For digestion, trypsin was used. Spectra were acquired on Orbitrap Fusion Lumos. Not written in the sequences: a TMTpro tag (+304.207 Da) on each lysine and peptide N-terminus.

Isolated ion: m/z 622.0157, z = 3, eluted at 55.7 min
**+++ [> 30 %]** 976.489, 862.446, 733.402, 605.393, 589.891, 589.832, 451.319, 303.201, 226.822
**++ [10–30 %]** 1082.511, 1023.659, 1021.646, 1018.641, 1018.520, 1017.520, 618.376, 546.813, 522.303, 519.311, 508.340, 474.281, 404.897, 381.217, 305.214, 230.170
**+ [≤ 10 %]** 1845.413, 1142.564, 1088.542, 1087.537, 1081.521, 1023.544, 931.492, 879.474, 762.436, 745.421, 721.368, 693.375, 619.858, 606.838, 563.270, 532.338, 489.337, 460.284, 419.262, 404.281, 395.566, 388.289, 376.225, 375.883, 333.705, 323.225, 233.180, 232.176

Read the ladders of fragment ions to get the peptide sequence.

The precursor ion (m/z 622.0157, charge 3+) has a neutral mass of 1863.025 Da.

Beginning at water plus a proton (19.018), read the y ions from the C-terminus:
y1 451.319: +432.301 = K(+304.21)
y2 508.340: +57.021 = G
y3 605.393: +97.053 = P
From the final y ion to the whole peptide (MH+): 1258.64 = a gap (residues unknown)

b ladder, starting at 1.007 for a proton, read from the N-terminus:
b1 404.281: +403.274 = V with the terminal +304.21
b2 519.311: +115.030 = tentatively D
b3 618.376: +99.065 = V
b4 733.402: +115.026 = D
b5 862.446: +129.044 = E
b6 976.489: +114.043 = N

b 976.489 plus y 605.393 differs from the neutral mass plus two protons by 283.16 = a gap (residues unknown)

Sequence with mass gaps: V(115.030 Da)VDEN(283.16 Da)PGK.

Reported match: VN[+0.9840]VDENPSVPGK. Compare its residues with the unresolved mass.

115.030: N[+0.9840], 115.027 by calculation
283.16: PSV, 283.153 by calculation
Total: 1863.023 Da calculated, 1863.025 Da from the precursor.

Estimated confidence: 99%
Annotation: 303.201 (y(3)(2+)) | 305.214 (tag ion) | 404.281 (b(1)) | 451.319 (y(1)) | 508.340 (y(2)) | 519.311 (b(2)) | 605.393 (y(3)) | 618.376 (b(3)) | 733.402 (b(4)) | 862.446 (b(5)) | 976.489 (b(6)) | 1142.564 (b(8)-18)